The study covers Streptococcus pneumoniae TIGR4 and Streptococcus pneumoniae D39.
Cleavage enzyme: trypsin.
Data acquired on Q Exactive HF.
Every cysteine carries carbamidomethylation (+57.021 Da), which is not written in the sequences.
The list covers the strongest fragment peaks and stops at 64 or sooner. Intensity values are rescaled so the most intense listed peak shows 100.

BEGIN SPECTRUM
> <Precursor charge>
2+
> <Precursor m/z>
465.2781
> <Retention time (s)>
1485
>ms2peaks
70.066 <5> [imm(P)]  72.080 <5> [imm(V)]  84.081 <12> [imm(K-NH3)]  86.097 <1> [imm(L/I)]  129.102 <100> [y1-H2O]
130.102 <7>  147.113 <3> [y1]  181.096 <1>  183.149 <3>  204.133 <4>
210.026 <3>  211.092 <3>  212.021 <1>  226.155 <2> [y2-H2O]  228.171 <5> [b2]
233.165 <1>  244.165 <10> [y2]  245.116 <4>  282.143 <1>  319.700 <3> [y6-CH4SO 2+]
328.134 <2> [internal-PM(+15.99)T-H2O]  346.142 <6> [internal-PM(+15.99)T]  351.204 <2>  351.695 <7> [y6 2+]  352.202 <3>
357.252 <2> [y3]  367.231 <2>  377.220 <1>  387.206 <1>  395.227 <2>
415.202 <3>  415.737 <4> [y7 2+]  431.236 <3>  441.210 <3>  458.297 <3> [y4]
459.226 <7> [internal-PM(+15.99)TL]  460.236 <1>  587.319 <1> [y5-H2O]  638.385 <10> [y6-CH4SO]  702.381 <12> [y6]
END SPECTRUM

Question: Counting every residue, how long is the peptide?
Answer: Peptide length = 8 residues.

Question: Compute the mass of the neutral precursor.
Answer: 928.542 Da, from (m/z − 1.00728) × 2.

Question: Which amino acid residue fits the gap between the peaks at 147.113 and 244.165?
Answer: Gap 97.052: proline (P), residue mass 97.053.

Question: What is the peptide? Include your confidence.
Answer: VKPM(+15.99)TLPK
How sure: very high